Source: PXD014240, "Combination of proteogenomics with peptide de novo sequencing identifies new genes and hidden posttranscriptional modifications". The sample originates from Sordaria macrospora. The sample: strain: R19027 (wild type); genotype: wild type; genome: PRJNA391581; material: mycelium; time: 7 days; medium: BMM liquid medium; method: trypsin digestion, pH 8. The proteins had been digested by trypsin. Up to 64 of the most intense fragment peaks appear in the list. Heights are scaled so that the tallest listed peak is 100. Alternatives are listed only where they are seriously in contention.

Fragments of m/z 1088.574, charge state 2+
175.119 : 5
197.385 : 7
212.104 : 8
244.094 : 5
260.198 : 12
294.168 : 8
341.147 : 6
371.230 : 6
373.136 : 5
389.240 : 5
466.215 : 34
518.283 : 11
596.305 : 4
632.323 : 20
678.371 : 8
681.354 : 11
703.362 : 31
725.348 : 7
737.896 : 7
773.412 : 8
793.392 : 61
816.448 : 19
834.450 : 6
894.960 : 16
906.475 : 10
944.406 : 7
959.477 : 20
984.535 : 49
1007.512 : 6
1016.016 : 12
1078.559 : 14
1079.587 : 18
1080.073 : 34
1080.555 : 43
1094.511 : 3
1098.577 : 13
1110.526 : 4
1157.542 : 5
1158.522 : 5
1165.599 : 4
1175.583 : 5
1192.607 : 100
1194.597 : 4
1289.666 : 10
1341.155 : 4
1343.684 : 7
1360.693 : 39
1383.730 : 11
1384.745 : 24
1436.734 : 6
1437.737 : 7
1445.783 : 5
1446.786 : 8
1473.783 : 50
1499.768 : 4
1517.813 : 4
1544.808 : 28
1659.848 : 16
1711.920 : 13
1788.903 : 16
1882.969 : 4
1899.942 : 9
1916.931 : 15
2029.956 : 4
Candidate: RHGDVLDLTANPALANEELK
Estimated probability: 99%
Also possible: nothing close
Elemental formula: C93H154N28O32
Explained intensity: 75%
Cleavages seen: 15 of 19
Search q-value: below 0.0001
From protein: UDP-glucose 4-epimerase (SMACR_01166, A0A8S8ZHJ5)
Neutral mass: 2175.133 Da
Order taken from the database: R1-H2, G3-D4, V5-L6, L19-K20
What each peak is: 212.104 int NP, 244.094 int NE, 260.198 y2, 294.168 b2, 371.230 y3-H2O, 373.136 int NEE, 389.240 y3, 466.215 b4, 518.283 y4, 596.305 int PALANE, 632.323 y5, 678.371 b6, 703.362 y6, 793.392 b7, 816.448 y7, 906.475 b8, 984.535 y9, 1007.512 b9, 1078.559 b10, 1079.587 prec-H2O^2, 1080.073 prec-NH3^2, 1080.555 y10-H2O, 1098.577 y10, 1175.583 b11-NH3, 1192.607 b11, 1289.666 b12, 1343.684 b13-NH3, 1360.693 b13, 1383.730 y13, 1445.783 a14, 1446.786 a14 13C, 1473.783 b14, 1544.808 b15, 1882.969 y18, 1899.942 b18-NH3, 1916.931 b18